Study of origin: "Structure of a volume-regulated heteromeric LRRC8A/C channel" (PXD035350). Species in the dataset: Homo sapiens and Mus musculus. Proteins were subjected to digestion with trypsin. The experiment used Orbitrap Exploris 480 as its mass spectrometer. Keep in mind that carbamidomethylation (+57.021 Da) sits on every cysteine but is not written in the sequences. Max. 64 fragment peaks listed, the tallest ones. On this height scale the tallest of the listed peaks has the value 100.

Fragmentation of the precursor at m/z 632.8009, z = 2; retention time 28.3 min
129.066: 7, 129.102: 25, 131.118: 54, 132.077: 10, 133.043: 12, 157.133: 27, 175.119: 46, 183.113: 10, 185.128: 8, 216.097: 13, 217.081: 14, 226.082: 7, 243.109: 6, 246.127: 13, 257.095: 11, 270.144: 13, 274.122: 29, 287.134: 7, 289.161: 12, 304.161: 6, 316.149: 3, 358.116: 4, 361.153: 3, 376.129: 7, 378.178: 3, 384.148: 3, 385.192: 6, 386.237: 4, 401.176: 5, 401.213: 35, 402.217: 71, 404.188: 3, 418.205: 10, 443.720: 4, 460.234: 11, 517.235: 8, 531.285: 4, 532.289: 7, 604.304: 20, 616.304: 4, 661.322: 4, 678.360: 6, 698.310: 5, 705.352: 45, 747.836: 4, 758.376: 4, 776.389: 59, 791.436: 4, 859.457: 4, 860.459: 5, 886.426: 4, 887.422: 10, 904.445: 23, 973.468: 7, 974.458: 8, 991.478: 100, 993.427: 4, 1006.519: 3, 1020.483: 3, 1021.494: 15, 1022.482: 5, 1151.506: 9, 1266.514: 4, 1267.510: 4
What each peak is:
133.043 immonium C(cam)
175.119 y1
216.097 internal SQ
246.127 a2
274.122 b2
287.134 y2-NH3
304.161 y2
358.116 internal CSQ-H2O
361.153 b3
376.129 internal CSQ
401.176 y3-NH3
418.205 y3
443.720 y8-H2O++
604.304 y5
705.352 y6
758.376 y7-H2O
776.389 y7
887.422 y8-NH3
904.445 y8
973.468 y9-H2O
974.458 y9-NH3
991.478 y9
1151.506 y10
Peptide candidates:
1. LCSQATSVNER (prob. 0.99)
Formula: C49H85N17O20S; Share of listed intensity explained: 50%; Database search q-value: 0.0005; Protein: Propionyl-CoA carboxylase beta chain, mitochondrial (PCCB, P05166); Location: 28-38; Protein's organism: Homo sapiens; Measured neutral mass: 1263.587 Da